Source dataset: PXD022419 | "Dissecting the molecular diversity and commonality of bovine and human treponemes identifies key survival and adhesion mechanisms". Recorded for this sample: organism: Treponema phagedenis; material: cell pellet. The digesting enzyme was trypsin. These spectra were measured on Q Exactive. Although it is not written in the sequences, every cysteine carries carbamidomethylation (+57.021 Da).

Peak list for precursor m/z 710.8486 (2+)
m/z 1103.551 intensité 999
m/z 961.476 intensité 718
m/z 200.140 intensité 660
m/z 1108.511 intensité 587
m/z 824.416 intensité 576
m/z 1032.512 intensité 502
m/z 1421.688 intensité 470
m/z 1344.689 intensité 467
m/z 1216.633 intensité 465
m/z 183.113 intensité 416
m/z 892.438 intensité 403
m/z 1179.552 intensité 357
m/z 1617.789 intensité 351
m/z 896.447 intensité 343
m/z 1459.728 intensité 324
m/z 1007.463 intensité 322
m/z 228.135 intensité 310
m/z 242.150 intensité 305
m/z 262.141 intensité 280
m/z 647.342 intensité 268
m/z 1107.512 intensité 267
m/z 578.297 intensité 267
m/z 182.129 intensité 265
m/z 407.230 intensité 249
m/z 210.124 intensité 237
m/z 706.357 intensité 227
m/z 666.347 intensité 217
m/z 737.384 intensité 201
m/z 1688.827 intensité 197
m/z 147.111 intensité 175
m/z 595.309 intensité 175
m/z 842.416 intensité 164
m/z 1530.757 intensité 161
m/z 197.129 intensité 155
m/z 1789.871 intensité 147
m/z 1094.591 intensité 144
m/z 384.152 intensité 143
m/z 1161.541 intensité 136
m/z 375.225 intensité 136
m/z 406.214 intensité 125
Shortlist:
- AGLATDWQTACVK, probability 99%
Modifications: only the fixed ones
Elemental formula: C61H97N17O20S
Monoisotopic mass: 1419.6816 Da
Mass error: +0.7 ppm
Explained intensity: 23%
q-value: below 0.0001
Neutral mass: 1419.683 Da
Order not shown by the fragments: A1-L3, T9-A10, C11-V12
Peak assignments: y1 at 147.111, b3 at 242.150, y3 at 406.214, y5 at 578.297, y6 at 706.357, y7 at 892.438, y8 at 1007.463, y9 at 1108.511, y10-H2O at 1161.541, y10 at 1179.552
Probably co-isolated: QVITASADGAIAAHSAAGYIDK [z=3] - b2 at 228.135, y2 at 262.141, y3 at 375.225, y5 at 595.309, y6 at 666.347, y7 at 737.384, y8 at 824.416, y9 at 961.476, y10 at 1032.512, y11 at 1103.551, y12 at 1216.633, y14 at 1344.689, y15 at 1459.728, y16 at 1530.757, y17 at 1617.789, y18 at 1688.827, y19 at 1789.871